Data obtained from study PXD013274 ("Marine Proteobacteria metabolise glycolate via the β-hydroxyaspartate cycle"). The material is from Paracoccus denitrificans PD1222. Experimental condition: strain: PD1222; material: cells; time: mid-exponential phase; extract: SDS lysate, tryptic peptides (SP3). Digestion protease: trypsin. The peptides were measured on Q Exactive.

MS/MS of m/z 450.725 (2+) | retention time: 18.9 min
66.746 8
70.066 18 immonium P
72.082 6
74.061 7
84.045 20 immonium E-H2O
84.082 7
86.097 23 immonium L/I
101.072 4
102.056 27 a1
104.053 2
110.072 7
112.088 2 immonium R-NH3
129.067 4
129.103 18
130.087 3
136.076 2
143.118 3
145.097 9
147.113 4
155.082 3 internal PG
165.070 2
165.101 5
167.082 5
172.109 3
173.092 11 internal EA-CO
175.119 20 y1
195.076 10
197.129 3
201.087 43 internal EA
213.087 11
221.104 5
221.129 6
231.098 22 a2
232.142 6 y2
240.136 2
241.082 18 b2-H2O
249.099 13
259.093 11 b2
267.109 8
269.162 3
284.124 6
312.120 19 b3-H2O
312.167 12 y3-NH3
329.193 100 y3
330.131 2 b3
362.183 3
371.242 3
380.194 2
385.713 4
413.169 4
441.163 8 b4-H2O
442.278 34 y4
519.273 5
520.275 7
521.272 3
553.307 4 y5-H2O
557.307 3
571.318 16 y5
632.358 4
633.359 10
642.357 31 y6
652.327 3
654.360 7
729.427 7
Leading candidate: EEAEIPGR (very strong, 99%)
Modifications: none
Monoisotopic mass: 899.4349 Da
Intensity explained: 66%
Bonds covered: 6 of 7
From protein: Allergen V5/Tpx-1 family protein (Pden_2580, A1B573)
Position in protein: 54-61
Organism: Paracoccus denitrificans